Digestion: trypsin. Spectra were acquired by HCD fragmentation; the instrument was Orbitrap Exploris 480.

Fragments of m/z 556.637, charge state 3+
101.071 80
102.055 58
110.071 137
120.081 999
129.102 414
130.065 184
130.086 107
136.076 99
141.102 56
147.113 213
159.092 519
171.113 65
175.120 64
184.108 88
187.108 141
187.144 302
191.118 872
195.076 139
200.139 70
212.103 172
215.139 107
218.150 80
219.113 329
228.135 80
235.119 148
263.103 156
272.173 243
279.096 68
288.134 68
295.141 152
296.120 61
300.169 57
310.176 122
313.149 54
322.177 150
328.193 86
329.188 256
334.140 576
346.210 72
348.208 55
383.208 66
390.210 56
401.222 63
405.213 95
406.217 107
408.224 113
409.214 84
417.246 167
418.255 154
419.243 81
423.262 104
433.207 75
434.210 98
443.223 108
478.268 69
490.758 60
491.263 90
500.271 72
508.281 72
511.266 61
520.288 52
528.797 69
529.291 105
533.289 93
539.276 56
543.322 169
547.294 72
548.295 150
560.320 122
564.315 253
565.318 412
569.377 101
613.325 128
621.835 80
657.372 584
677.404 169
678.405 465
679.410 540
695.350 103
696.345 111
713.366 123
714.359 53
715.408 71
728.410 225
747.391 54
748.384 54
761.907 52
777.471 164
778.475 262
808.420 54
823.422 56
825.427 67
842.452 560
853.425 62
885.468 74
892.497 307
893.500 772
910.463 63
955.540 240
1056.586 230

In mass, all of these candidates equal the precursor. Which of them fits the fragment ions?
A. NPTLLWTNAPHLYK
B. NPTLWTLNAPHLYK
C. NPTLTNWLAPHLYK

It's B: NPTLWTLNAPHLYK. Totals of matched b and y ions: 11 for A, 16 for B and 10 for C.

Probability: 0.99
Peak annotations:
147.11 → y1
310.18 → y2
423.26 → y3
560.32 → y4
657.37 → y5
329.19 → y5 2+
728.41 → y6
842.45 → y7
955.54 → y8
478.27 → y8 2+
1056.59 → y9
528.80 → y9 2+
621.84 → y10 2+
212.10 → b2
313.15 → b3
713.37 → b6
129.10 → y1-H2O
130.09 → y1-NH3
825.43 → y7-NH3
520.29 → y9-NH3 2+
613.33 → y10-NH3 2+
195.08 → b2-NH3
295.14 → b3-H2O
408.22 → b4-H2O
695.35 → b6-H2O
184.11 → a2
419.24 → internal APHL
511.27 → internal PHLY
110.07 → Imm-H
136.08 → Imm-Y
159.09 → Imm-W
Likely also present: AFDVIFAQAK, charge 2, m/z 555.30; its peaks: y2 218.15, b2 219.11, b3 334.14, y3 346.21, y4 417.25, b4 433.21, y5 564.32